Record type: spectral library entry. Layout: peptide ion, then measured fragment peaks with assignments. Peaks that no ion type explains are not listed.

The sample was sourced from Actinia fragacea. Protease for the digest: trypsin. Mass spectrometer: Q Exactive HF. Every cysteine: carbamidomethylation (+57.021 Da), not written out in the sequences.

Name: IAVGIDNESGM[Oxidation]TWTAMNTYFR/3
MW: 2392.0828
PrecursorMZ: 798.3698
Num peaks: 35
104.053 6 imm. M
136.075 5 imm. Y
143.117 7 int(AV-CO)
157.133 17 a2
159.091 71 imm. W
171.112 5 int(AV)
175.119 14 y1
185.128 41 b2
228.133 5 int(AVG)
229.117 4 int(ID)
260.138 8 int(TW-CO)
284.195 10 b3
288.133 6 int(TW)
313.223 5 a4
322.186 11 y2
341.217 14 b4
426.305 6 a5
454.300 5 b5
460.220 7 int(TWTA)
485.249 12 y3
586.297 15 y4
683.311 6 y5-NH3
700.339 38 y5
814.352 5 y6-NH3
831.378 50 y6
902.416 75 y7
956.460 5 b10
985.447 5 y8-H2O
986.440 7 y8-NH3
1003.463 100 y8
1103.494 5 b11
1186.526 5 b12-H2O
1189.542 22 y9
1272.574 6 y10-H2O
1290.595 12 y10
Confidence: high

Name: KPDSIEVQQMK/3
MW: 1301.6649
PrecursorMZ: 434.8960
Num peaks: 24
101.071 39 imm. Q
102.055 99 imm. E
129.102 100 y1-H2O
130.086 44 y1-NH3
147.112 88 y1
226.154 26 b2
278.152 27 y2
300.118 24 int(PDS)
356.191 22 int(VQQ)
388.199 30 y3-H2O
389.185 39 y3-NH3
406.210 26 y3
410.202 38 b4-H2O
428.213 89 b4
513.301 23 a5
516.258 41 y4-H2O
517.242 76 y4-NH3
523.284 29 b5-H2O
534.268 56 y4
541.296 91 b5
633.336 63 y5
670.336 72 b6
744.367 31 y6-H2O
762.380 22 y6
Confidence: high

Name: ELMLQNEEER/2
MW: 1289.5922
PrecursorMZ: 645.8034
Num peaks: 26
101.071 7 imm. Q
102.055 7 a1
104.053 43 imm. M
175.119 15 y1
215.139 62 a2
217.136 100 int(LM-CO)
225.123 10 b2-H2O
241.081 5 int(EE-H2O)
242.150 6 int(LQ)
243.133 58 b2
245.131 28 int(LM)
259.092 9 int(EE)
304.161 15 y2
356.163 25 b3-H2O
374.173 18 b3
393.672 5 y6-H2O++
433.203 8 y3
562.245 10 y4
659.261 8 y5-NH3
676.287 49 y5
786.335 13 y6-H2O
787.321 26 y6-NH3
804.346 63 y6
900.410 4 y7-NH3
917.429 65 y7
1048.472 53 y8
Confidence: high

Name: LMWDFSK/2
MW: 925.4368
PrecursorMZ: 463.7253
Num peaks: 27
104.053 15 imm. M
120.081 61 imm. F
129.102 34 y1-H2O
130.086 12 y1-NH3
147.112 25 y1
159.091 28 imm. W
207.112 14 int(FS-CO)
216.134 9 y2-H2O
217.136 100 a2
234.144 35 y2
235.107 17 int(FS)
245.131 8 b2
263.101 4 int(DF)
274.118 4 int(WD-CO)
290.132 8 int(MW-CO)
302.112 28 int(WD)
318.126 6 int(MW)
333.149 4 y5-NH3++
350.134 5 int(DFS)
363.201 4 y3-H2O
381.212 51 y3
433.153 16 int(MWD)
449.180 9 int(WDF)
496.239 35 y4
664.305 5 y5-H2O
682.317 97 y5
813.357 35 y6
Confidence: high